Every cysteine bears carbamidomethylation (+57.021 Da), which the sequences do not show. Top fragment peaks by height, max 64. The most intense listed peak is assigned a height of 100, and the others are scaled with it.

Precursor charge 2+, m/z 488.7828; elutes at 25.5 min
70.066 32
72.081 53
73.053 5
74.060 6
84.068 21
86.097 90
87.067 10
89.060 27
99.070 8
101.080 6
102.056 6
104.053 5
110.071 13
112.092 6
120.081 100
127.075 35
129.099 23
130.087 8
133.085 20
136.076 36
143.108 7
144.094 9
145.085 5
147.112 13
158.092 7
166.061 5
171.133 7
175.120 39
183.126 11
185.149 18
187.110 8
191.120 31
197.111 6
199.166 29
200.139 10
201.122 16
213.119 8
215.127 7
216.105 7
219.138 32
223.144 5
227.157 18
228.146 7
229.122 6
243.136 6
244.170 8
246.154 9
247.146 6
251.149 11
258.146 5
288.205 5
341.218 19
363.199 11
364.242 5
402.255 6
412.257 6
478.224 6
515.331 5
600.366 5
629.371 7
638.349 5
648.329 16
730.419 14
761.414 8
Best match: VFTNLNIR
How sure: very strong, 99%
Formula: C44H73N13O12 | Precursor mass error: +0.9 ppm | Explained intensity: 36% | Backbone bonds with an ion: 5 of 7 | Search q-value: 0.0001 | Protein: Alpha-2-macroglobulin-P (A2m, Q6GQT1) | Species: Mus musculus | Residues the ladder does not order: V1-F2, L5-N6
Peak identities:
72.08: imm. V
74.06: imm. T
86.10: imm. L/I
120.08: imm. F
158.09: y1-NH3
175.12: y1
247.15: b2
288.21: y2
341.22: int. LNI
515.33: y4
629.37: y5
730.42: y6

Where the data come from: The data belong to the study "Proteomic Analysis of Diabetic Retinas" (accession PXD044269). Sample organism: Mus musculus. Experimental condition: strain: C57BL/6J; material: retina; extract: global proteome (no glycan enrichment). Digestion: trypsin. Instrument for these spectra: LTQ Orbitrap Velos.